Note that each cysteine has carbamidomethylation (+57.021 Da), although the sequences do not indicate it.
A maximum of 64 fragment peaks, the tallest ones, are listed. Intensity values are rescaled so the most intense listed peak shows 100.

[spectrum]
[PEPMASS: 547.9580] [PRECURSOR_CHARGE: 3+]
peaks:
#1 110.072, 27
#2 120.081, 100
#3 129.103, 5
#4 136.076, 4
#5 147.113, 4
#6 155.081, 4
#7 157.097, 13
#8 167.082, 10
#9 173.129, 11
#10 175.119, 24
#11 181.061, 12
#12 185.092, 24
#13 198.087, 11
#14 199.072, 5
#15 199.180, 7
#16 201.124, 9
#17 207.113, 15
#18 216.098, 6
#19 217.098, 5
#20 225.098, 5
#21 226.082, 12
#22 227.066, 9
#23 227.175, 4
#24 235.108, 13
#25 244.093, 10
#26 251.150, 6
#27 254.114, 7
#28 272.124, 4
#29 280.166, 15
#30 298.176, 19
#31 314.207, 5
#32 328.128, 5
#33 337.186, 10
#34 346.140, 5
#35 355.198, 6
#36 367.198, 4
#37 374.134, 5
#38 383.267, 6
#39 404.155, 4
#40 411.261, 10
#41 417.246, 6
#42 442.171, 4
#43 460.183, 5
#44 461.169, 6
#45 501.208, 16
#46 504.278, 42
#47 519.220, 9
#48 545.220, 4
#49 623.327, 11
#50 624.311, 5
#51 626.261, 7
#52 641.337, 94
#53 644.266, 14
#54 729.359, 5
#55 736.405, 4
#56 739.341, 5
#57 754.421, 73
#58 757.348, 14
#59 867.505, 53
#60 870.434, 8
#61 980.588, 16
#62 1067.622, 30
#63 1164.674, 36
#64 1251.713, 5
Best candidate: QDFSPSIILHSLER (confidence 0.99)
Modifications: none
Elemental formula: C73H116N20O23
Residues the ladder does not order: Q1-D2, L12-E13
Fragment annotation: 110.072 imm. H | 120.081 imm. F | 157.097 internal-SP-CO | 167.082 internal-SP-H2O | 173.129 internal-SI-CO | 175.119 y1 | 185.092 internal-SP | 199.180 internal-II-CO | 201.124 internal-SI | 207.113 internal-FS-CO | 216.098 a2 | 217.098 internal-FS-H2O | 225.098 internal-HS | 226.082 b2-H2O | 227.066 b2-NH3 | 227.175 internal-II | 235.108 internal-FS | 244.093 b2 | 251.150 internal-LH | 254.114 internal-SPS-H2O | 272.124 internal-SPS | 280.166 internal-PSI-H2O | 298.176 internal-PSI | 314.207 internal-SII | 374.134 b3-NH3 | 411.261 internal-PSII | 417.246 y3 | 460.183 b4-H2O | 461.169 b4-NH3 | 504.278 y4 | 623.327 y5-H2O | 624.311 y5-NH3 | 641.337 y5 | 644.266 b6-H2O | 736.405 y6-H2O | 754.421 y6 | 757.348 b7-H2O | 867.505 y7 | 870.434 b8-H2O | 980.588 y8 | 1067.622 y9 | 1164.674 y10 | 1251.713 y11

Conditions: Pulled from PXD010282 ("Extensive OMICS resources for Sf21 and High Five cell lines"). Species in the dataset: Spodoptera frugiperda and Trichoplusia ni. The sample: strain: Sf21; material: cells; extract: tryptic peptides, high pH reversed-phase prefractionated; method: MaxQuant Andromeda peak list, HCD FTMS. Digestion of the proteins employed trypsin. Charge deconvolution was applied to those fragments whose charge was readable.